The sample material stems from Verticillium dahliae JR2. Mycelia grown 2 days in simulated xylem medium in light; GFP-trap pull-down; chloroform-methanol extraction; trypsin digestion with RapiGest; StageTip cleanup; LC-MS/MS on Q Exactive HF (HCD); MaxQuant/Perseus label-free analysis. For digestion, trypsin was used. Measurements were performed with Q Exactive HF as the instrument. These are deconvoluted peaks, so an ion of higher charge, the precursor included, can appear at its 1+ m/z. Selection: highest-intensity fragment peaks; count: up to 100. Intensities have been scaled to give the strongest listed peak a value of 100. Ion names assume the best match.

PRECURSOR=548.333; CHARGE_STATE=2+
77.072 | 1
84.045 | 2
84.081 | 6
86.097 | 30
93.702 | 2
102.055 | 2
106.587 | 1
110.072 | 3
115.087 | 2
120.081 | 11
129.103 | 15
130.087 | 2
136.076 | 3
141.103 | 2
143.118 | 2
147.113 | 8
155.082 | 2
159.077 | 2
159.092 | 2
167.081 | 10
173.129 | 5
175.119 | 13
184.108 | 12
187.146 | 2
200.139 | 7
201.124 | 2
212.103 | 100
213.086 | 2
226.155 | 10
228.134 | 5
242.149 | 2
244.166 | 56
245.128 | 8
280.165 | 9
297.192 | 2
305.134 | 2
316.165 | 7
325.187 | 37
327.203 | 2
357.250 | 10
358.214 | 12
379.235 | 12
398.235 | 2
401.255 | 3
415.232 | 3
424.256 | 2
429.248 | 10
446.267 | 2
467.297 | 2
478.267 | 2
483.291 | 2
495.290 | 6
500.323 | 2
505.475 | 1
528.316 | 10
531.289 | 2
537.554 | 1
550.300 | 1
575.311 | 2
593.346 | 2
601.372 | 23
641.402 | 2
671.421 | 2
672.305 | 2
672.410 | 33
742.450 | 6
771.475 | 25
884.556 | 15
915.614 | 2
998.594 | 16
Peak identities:
ion	m/z
y1	147.113
y2	244.166
y3	357.250
y5	601.372
y6	672.410
y7	771.475
y8	884.556
b2	212.103
b3	325.187
b4	424.256
b5	495.290
y1-H2O	129.103
y1-NH3	130.087
y2-H2O	226.155
b5-NH3	478.267
a2	184.108
a3	297.192
a5	467.297
internal NI-CO	200.139
internal NI	228.134
internal PF	245.128
internal APF	316.165
internal NIV	327.203
internal PFL	358.214
internal VAPF	415.232
internal APFL	429.248
imm K-NH3	84.081
imm L/I	86.097
imm F	120.081
Shortlist: {"PNIVAPFLPK": "secure"}
Modifications: none
Elemental formula: C54H86N12O12
Calculated monoisotopic mass: 1094.6488 Da
Precursor neutral mass: 1094.651 Da